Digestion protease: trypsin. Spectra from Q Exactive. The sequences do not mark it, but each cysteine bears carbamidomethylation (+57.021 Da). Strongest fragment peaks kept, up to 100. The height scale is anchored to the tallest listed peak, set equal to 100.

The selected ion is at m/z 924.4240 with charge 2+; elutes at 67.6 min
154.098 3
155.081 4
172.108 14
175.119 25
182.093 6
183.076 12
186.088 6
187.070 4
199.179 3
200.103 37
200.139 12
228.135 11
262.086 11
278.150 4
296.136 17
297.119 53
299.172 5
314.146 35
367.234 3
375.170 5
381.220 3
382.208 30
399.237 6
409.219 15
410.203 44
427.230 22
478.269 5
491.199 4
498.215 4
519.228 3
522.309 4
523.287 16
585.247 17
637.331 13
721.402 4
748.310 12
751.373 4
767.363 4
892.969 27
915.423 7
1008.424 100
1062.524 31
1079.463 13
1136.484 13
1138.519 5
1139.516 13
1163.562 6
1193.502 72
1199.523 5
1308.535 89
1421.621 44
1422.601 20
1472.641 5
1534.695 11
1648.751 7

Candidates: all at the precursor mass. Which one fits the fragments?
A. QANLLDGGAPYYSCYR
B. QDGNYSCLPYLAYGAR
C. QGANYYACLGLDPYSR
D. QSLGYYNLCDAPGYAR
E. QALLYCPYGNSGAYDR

It's A: QANLLDGGAPYYSCYR. Totals of matched b and y ions: 15 for A, 1 for B, 2 for C, 2 for D and 4 for E.

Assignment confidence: confident
Matched peaks:
175.119 → y1 +R
498.215 → y3 +CY
585.247 → y4 +S
748.310 → y5 +Y
1008.424 → y7 +PY
1079.463 → y8 +A
1136.484 → y9 +G
1193.502 → y10 +G
1308.535 → y11 +D
1421.621 → y12 +L
1534.695 → y13 +L
1648.751 → y14 +N
200.103 → b2 +QA
314.146 → b3 +N
427.230 → b4 +L
182.093 → b2-H2O
183.076 → b2-NH3
296.136 → b3-H2O
297.119 → b3-NH3
409.219 → b4-H2O
410.203 → b4-NH3
522.309 → b5-H2O
523.287 → b5-NH3
637.331 → b6-H2O
751.373 → b8-H2O
172.108 → a2
399.237 → a4
915.423 → p-H2O(2+)
186.088 → int AN
200.139 → int NL-CO
228.135 → int NL
299.172 → int ANL